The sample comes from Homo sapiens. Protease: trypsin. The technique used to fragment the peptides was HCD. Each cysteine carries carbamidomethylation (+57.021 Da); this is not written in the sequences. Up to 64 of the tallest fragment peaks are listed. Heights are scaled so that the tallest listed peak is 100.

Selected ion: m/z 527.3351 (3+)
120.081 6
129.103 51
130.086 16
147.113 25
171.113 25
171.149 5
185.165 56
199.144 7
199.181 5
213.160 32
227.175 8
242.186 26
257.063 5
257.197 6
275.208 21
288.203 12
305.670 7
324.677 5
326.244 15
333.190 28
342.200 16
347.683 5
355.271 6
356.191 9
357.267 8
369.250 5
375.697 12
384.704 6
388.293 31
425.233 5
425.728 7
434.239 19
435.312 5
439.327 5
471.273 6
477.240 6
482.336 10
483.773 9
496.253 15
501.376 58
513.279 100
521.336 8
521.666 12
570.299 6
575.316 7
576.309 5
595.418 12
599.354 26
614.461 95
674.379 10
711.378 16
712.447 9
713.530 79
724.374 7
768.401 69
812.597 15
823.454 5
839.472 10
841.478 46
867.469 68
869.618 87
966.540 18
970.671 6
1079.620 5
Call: LRENPTGVVLLLKK
Estimated probability: 99%
Chemical formula: C72H130N20O19; Precursor mass error: +0.9 ppm; Bond coverage: 10 of 13; Precursor neutral mass: 1578.983 Da; Order not fixed by the main ion series: L1-N4
What each peak is: 129.103 [y1-H2O]; 130.086 [y1-NH3]; 147.113 [y1]; 171.149 [VV-CO internal]; 185.165 [VL-CO internal]; 199.144 [VV internal]; 199.181 [LL-CO internal]; 213.160 [VL internal]; 227.175 [LL internal]; 242.186 [LK internal]; 257.197 [y2-H2O]; 275.208 [y2]; 305.670 [b5²⁺]; 326.244 [VLL internal]; 347.683 [b6-NH3²⁺]; 355.271 [LLK internal]; 356.191 [b6²⁺]; 357.267 [y6²⁺]; 369.250 [GVVL internal]; 375.697 [b7-H2O²⁺]; 384.704 [b7²⁺]; 388.293 [y3]; 425.233 [b8-H2O²⁺]; 425.728 [b8-NH3²⁺]; 434.239 [b8²⁺]; 435.312 [y8²⁺]; 439.327 [VLLL internal]; 483.773 [b9²⁺]; 496.253 [b4-NH3]; 501.376 [y4]; 513.279 [b4]; 521.336 [parent-H2O³⁺]; 521.666 [parent-H2O³⁺ iso1]; 614.461 [y5]; 711.378 [b6]; 713.530 [y6]; 768.401 [b7]; 812.597 [y7]; 839.472 [a8]; 867.469 [b8]; 869.618 [y8]; 966.540 [b9]; 970.671 [y9]; 1079.620 [b10]